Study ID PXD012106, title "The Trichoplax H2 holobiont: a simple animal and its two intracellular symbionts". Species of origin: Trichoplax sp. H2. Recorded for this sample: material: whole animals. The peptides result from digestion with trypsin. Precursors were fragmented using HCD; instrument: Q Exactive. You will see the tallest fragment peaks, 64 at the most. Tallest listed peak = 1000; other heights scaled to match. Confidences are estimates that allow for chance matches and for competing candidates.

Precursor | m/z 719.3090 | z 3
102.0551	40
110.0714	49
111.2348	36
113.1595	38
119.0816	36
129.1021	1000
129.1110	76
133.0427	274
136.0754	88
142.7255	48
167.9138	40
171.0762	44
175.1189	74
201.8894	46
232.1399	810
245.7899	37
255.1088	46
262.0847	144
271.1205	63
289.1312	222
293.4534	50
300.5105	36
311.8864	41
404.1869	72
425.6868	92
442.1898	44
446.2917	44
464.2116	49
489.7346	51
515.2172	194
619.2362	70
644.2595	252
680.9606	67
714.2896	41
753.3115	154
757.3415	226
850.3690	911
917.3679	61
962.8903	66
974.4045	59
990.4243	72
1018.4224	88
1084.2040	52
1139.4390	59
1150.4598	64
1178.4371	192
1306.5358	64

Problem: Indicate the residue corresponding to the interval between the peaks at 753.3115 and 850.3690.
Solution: Difference 97.0575, in line with proline (P) (residue mass 97.0528).

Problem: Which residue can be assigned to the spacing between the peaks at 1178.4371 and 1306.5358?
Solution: Taking the difference yields 128.0987, in agreement with lysine (K), residue mass 128.0950.

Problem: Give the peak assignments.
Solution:
175.12	y1+
232.14	y2+
404.19	y4+
753.31	y7+
850.37	y8+
425.69	y8++
489.73	y9++
680.96	y18+++
515.22	b5+
644.26	b6+
757.34	b7+
917.37	b8+
1018.42	b9+
1178.44	b10+
1306.54	b11+
962.89	b17++
255.11	b2-NH3+
990.42	a9+
1150.46	a10+
262.08	int. C[Carbamidomethyl]T
289.13	int. C[Carbamidomethyl]K
619.24	int. PGYEGD
102.06	immonium E
133.04	immonium C(cam)
136.08	immonium Y

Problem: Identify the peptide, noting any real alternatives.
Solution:
#1 DRAGDEIC[Carbamidomethyl]TC[Carbamidomethyl]KPGYEGDGR (confidence 99%)